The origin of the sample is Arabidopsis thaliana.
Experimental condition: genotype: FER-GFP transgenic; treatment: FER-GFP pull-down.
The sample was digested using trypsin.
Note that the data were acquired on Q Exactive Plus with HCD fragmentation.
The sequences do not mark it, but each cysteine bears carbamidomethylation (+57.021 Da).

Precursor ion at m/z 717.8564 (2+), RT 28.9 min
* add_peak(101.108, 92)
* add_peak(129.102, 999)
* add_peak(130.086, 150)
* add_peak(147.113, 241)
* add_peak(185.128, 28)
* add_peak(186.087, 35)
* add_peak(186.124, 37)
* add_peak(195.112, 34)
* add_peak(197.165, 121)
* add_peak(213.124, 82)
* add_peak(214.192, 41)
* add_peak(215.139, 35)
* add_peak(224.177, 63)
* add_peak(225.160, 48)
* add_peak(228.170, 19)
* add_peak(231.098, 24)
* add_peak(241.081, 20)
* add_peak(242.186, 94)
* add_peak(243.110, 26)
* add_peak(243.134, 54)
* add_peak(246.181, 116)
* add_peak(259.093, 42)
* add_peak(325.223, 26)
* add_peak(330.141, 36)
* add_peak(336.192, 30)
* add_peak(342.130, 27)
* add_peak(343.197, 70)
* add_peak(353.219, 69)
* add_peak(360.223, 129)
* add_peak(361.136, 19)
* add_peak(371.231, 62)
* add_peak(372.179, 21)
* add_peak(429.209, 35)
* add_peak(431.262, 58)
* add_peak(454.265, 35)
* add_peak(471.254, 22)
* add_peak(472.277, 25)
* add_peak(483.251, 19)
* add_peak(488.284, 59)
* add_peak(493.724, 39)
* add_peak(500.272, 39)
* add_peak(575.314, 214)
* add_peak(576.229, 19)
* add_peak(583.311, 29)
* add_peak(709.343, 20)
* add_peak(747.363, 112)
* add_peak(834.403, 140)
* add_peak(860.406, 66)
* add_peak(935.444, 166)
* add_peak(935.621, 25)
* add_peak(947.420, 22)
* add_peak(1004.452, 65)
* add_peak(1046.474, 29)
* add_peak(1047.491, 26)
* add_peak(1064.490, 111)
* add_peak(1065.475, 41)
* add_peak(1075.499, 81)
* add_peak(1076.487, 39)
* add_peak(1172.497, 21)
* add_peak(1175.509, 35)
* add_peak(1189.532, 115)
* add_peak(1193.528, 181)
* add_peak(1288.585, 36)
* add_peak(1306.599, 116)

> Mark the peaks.
147.113 -> y1; 246.181 -> y2; 360.223 -> y3; 431.262 -> y4; 488.284 -> y5; 575.314 -> y6; 747.363 -> y8; 834.403 -> y9; 935.444 -> y10; 1064.490 -> y11; 1193.528 -> y12; 242.186 -> b2; 371.231 -> b3; 500.272 -> b4; 860.406 -> b8; 1004.452 -> b10; 1075.499 -> b11; 1189.532 -> b12; 129.102 -> y1-H2O; 130.086 -> y1-NH3; 228.170 -> y2-H2O; 343.197 -> y3-NH3; 471.254 -> y5-NH3; 1046.474 -> y11-H2O; 1175.509 -> y12-H2O; 224.177 -> b2-H2O; 225.160 -> b2-NH3; 353.219 -> b3-H2O; 583.311 -> b5-H2O; 493.724 -> b10-H2O++; 1172.497 -> b12-NH3; 101.108 -> a1; 214.192 -> a2; 472.277 -> a4; 1047.491 -> a11; 709.343 -> precursor-NH3++; 186.087 -> int AN; 215.139 -> int LE-CO; 231.098 -> int ET; 241.081 -> int EE-H2O; 243.110 -> int GAN; 243.134 -> int LE; 259.093 -> int EE; 330.141 -> int SGAN; 361.136 -> int TSGD; 372.179 -> int LEE

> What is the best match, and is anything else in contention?
KLEETSGDSGANVK
ID confidence: almost certain, 99%

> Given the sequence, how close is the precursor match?
Since the calculated m/z is 717.8572, the error works out to -1.1 ppm.

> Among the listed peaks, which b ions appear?
b2, b3, b4, b8, b10, b11 and b12.

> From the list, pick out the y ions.
y1, y2, y3, y4, y5, y6, y8, y9, y10, y11 and y12.